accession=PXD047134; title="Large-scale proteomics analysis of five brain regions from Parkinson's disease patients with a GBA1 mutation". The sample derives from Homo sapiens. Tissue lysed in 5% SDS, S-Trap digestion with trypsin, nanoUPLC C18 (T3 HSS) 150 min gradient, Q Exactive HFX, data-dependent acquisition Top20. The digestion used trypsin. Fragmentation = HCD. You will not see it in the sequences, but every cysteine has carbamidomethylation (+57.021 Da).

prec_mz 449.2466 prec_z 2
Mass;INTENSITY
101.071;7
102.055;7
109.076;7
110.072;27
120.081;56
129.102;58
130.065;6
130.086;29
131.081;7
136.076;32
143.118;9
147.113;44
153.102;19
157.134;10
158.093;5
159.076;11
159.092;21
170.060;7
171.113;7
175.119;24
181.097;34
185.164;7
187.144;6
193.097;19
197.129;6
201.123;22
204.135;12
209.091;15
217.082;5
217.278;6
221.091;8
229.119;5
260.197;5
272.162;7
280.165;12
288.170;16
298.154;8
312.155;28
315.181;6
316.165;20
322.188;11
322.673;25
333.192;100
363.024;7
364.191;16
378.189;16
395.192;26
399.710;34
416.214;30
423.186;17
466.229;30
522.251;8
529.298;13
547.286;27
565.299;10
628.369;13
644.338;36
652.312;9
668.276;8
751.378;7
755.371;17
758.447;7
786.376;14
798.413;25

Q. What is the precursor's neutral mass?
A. Result 896.479 Da; calc: (m/z − 1.00728) × 2.

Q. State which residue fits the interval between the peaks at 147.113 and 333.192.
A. The two peaks differ by 186.079; this matches tryptophan (W), residue mass 186.079.

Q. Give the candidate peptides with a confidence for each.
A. VAT[Dehydrated]PVDWK [90%]

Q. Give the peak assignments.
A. 129.10 (y1-H2O), 130.09 (y1-NH3), 143.12 (a2), 147.11 (y1), 153.10 (b2-H2O), 159.09 (immonium W), 171.11 (b2), 280.17 (int. T[Dehydrated]PV), 312.16 (int. PVD), 315.18 (y2-H2O), 316.17 (y2-NH3), 322.67 (y5^2), 333.19 (y2), 364.19 (y6^2), 395.19 (int. T[Dehydrated]PVD), 399.71 (y7^2), 547.29 (y4), 565.30 (b6), 644.34 (y5), 751.38 (b7), 798.41 (y7)

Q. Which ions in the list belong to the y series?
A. y1, y2, y4, y5, y6 and y7.

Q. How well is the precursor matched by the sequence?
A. The calculated m/z comes out at 449.2451, for an error of +3.4 ppm.